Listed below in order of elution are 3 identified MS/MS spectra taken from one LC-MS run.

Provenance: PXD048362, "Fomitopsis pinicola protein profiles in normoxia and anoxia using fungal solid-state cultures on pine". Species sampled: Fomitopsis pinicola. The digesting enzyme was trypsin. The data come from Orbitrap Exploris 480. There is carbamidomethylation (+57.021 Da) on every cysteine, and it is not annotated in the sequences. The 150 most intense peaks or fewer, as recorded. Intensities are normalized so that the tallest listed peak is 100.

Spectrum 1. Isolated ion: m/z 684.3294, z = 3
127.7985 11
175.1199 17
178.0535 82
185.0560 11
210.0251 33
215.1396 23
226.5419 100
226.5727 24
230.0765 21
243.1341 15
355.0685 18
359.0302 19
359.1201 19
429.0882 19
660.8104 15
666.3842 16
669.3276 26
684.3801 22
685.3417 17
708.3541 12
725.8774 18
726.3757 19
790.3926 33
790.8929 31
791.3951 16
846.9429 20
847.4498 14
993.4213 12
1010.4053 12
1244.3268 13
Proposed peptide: DNEIEIGMGIHNEPGNRR [90%]
Elemental formula: C83H135N29O30S
Share of listed intensity explained: 37%
Bond coverage: 6 of 17
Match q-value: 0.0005
Annotated peaks:
y1: 175.1199
b2: 230.0765
y4-17^2: 243.1341
b3: 359.1201
y12-17^2: 660.8104
y12^2: 669.3276
y13^2: 725.8774
y13^2 13C: 726.3757
y14^2: 790.3926
y14^2 13C: 790.8929
y14^2 13C2: 791.3951
y15^2: 846.9429
y15^2 13C: 847.4498

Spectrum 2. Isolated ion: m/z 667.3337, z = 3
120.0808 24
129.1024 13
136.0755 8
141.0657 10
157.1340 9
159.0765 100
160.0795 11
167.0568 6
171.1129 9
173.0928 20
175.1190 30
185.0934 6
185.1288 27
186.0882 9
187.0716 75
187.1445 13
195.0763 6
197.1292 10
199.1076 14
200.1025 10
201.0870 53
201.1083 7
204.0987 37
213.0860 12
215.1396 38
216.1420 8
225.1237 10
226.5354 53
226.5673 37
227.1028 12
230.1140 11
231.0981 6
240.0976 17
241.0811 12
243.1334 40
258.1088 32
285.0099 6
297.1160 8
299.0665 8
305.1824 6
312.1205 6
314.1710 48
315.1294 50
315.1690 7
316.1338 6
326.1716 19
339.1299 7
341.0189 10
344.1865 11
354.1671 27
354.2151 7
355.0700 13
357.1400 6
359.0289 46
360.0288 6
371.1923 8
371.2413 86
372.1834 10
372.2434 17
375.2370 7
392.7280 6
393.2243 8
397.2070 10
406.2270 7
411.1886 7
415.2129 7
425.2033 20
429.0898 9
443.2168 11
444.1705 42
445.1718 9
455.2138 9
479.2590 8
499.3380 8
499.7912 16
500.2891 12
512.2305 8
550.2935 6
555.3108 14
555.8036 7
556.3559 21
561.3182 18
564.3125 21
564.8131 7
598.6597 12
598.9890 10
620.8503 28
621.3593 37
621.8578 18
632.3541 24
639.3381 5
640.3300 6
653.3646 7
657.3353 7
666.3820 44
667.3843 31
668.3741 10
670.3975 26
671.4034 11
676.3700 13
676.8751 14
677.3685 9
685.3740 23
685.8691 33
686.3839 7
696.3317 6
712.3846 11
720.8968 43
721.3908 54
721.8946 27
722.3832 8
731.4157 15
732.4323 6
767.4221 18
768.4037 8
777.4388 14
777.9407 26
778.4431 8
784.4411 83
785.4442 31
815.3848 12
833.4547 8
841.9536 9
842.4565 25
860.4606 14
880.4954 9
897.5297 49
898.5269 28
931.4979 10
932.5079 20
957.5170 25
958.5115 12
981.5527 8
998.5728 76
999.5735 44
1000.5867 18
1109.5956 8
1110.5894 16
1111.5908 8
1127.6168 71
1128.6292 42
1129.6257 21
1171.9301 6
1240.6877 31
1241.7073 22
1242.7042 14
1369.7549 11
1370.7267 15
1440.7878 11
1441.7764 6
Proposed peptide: EKDHIEGFSPEVAWVTR [90%]
Elemental formula: C90H134N24O28
Share of listed intensity explained: 7%
Bond coverage: 7 of 16
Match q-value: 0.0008
Annotated peaks:
imm. F: 120.0808
y1: 175.1190
y3: 375.2370
y8^2: 479.2590
y4: 561.3182
y5: 632.3541
y6: 731.4157
y7-18: 842.4565
y7: 860.4606
y8: 957.5170
Probably co-isolated: DAQELAELETLNNGKPVR, charge 3, m/z 666.35; its peaks: b2 187.0716, b3 315.1294, y3 371.2413, b4 444.1705, y4 499.3380, y5 556.3559, y6 670.3975, y7 784.4411, y8 897.5297, y9 998.5728, y10 1127.6168, y13 1440.7878

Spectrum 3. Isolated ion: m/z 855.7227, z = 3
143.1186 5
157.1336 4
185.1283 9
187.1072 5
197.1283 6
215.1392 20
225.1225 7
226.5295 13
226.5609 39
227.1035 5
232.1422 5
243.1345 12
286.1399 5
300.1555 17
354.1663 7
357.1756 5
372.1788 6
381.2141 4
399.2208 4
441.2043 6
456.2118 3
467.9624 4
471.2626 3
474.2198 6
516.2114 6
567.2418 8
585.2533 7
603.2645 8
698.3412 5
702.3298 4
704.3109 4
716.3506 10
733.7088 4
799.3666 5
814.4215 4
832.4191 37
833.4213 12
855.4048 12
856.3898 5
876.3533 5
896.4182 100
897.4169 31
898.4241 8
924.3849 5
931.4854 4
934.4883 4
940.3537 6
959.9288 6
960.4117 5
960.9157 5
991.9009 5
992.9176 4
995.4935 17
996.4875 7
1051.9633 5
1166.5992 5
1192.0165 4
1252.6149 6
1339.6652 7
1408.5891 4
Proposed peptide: IADVALAYAAAGAHCVAPSDM[+15.9949]M[+15.9949]DGR [90%]
Elemental formula: C106H169N31O37S3
Share of listed intensity explained: 10%
Bond coverage: 6 of 24
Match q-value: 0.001
Annotated peaks:
a2: 157.1336
b2: 185.1283
y2: 232.1422
b3: 300.1555
b4-18: 381.2141
b4: 399.2208
y8-64: 876.3533
y8: 940.3537
y19^2: 991.9009
Probably co-isolated: EIESSGLVPGDM[+15.9949]VSFK, charge 2, m/z 855.92; its peaks: b2 243.1345, b3 372.1788, b6 603.2645, b7 716.3506, y7 799.3666, y8 896.4182